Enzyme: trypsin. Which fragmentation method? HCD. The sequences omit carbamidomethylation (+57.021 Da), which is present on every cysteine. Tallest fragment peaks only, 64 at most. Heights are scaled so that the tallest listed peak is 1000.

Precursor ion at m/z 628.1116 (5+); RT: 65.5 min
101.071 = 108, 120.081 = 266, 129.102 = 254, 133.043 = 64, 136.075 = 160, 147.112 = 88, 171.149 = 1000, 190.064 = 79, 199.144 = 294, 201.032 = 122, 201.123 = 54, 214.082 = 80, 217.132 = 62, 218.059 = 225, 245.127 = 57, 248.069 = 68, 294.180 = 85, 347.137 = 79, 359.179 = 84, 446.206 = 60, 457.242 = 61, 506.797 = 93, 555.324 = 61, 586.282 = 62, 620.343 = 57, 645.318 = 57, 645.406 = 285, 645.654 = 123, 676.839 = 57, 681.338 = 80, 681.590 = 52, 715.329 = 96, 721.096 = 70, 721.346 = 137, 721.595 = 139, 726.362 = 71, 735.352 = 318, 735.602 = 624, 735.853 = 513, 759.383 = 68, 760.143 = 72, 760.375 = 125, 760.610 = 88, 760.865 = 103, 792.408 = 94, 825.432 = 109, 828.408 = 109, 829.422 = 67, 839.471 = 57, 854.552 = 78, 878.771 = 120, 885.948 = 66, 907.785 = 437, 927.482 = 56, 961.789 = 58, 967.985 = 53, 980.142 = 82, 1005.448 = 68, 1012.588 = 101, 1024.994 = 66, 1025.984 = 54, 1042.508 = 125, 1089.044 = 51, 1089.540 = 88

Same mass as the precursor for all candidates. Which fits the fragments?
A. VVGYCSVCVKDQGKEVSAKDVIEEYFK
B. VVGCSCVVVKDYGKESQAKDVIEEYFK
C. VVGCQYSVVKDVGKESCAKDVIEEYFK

Answer: B
The b and y ions that match come to 10 for A, 20 for B and 11 for C.

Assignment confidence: very high, 99%
Labelled peaks:
- y1+, 147.112
- y2+, 294.180
- y3+, 457.242
- y4+, 586.282
- y5+, 715.329
- y6+, 828.408
- y7+, 927.482
- y8+, 1042.508
- y15++, 885.948
- y16+++, 645.318
- y17++, 1024.994
- y18++, 1089.044
- y18+++, 726.362
- y19+++, 759.383
- y20+++, 792.408
- y21+++, 825.432
- y22+++, 878.771
- y23+++, 907.785
- y25+++, 980.142
- b2+, 199.144
- y1-H2O+, 129.102
- y11-NH3++, 676.839
- a2+, 171.149
- int. GC-CO, 190.064
- int. GC, 218.059
- int. CS, 248.069
- int. SCV, 347.137
- int. SCVV, 446.206
- Imm-Q, 101.071
- Imm-F, 120.081
- Imm-C(cam), 133.043
- Imm-Y, 136.075
- y16+++ isotope, 645.654
- y18++ isotope, 1089.540